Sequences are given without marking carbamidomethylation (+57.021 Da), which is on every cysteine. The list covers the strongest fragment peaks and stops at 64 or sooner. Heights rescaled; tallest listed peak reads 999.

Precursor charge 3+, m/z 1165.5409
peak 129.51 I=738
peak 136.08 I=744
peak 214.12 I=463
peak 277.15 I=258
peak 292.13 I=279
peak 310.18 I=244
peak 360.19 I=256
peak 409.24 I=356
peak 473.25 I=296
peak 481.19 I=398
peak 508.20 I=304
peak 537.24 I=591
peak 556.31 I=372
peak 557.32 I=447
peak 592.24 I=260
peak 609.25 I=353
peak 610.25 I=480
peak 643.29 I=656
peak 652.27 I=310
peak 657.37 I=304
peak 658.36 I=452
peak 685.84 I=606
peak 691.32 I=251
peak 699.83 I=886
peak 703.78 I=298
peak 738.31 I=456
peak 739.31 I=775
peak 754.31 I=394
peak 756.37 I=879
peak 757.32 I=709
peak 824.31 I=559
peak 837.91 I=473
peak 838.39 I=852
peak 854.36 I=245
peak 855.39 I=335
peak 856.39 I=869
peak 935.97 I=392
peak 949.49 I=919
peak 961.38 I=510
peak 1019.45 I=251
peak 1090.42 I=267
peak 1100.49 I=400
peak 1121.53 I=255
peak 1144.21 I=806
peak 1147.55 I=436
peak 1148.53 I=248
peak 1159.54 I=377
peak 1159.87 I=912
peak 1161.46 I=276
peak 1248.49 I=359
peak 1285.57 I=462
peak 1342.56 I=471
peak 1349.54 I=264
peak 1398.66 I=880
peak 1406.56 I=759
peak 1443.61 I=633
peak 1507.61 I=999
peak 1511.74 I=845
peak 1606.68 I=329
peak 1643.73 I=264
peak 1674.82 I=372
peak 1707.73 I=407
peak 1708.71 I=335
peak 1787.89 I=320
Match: VNVNTGDREDQGILYLTVTGTSAEHGDDGM[Oxidation]TGR [almost certain, 99%]
Modified residues: oxidation on M30
Matched intensity: 62%
Bonds covered: 18 of 32
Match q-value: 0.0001
Observed mass: 3493.601 Da
Residues the ladder does not order: V1-N2, V3-D10, Q11-G12, G26-D27, G29-R33
Annotation: Y immonium = 136.08; b2 = 214.12; int. LY = 277.15; y5-64 = 473.25; y9^2+ = 481.19; y5 = 537.24; b12^2+ = 643.29; y6 = 652.27; b13-17^2+ = 691.32; b13^2+ = 699.83; y14^2+ = 703.78; y15^2+ = 754.31; b14^2+ = 756.37; y8 = 824.31; b15^2+ = 837.91; y17^2+ = 854.36; b17-18^2+ = 935.97; y9 = 961.38; y10 = 1090.42; b10 = 1100.49; precursor-64^3+ = 1144.21; precursor-18^3+ = 1159.54; precursor-17^3+ = 1159.87; y11 = 1161.46; y12 = 1248.49; b12 = 1285.57; y14-64 = 1342.56; y13 = 1349.54; b13 = 1398.66; y14 = 1406.56; y15-64 = 1443.61; y15 = 1507.61; b14 = 1511.74; y16 = 1606.68; y17-64 = 1643.73; b15 = 1674.82; y17 = 1707.73; b16 = 1787.89

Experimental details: The sample: organism: Metallosphaera javensis; material: whole cells; treatment: none (host monoculture). Protease used: trypsin. Instrument = Orbitrap Exploris 480; fragmentation = HCD.